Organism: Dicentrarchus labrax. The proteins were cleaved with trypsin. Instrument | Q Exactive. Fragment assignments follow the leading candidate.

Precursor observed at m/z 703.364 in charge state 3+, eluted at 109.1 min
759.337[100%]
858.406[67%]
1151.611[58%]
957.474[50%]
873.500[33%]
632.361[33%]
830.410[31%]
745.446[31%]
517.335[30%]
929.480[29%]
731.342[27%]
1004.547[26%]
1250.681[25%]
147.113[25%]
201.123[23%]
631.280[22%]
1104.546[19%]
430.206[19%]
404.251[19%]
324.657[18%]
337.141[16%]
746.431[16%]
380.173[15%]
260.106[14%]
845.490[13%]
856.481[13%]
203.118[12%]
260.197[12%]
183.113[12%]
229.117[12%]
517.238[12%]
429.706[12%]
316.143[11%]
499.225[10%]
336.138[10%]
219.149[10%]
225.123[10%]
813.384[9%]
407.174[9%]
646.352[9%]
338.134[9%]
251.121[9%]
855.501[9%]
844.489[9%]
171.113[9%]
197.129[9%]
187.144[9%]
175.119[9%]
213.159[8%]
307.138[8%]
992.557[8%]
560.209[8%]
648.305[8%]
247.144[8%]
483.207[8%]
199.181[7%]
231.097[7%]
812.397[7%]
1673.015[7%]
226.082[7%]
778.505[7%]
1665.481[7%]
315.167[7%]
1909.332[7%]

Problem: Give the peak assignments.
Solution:
147.113: y1
171.113: internal-LG
183.113: internal-SL-H2O
201.123: internal-SL
219.149: internal-VF-CO
229.117: internal-LD
247.144: internal-VF
260.106: internal-MQ
260.197: y2
307.138: b6-H2O 2+
316.143: b6 2+
380.173: b7 2+
404.251: y4
407.174: internal-FMQ
429.706: b8 2+
430.206: b4
499.225: b5-H2O
517.238: b5
517.335: y5
631.280: b6
632.361: y6
731.342: a7
745.446: y7
759.337: b7
830.410: a8
855.501: y8-H2O
856.481: y8-NH3
858.406: b8
873.500: y8
929.480: a9
957.474: b9
1004.547: y9
1104.546: b10
1151.611: y10
1250.681: y11

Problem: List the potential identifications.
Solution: RESGSNQVVFMQLDLGSLK
Posterior probability: 99%
Also possible: nothing close

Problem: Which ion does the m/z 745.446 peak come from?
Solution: The peak at m/z 745.446 is the ion y7, which here means the last 7 residues (LDLGSLK), charge 1+.

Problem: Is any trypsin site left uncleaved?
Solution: The count is 1, after R1.

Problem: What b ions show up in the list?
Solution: b4, b5, b6, b7, b8, b9 and b10.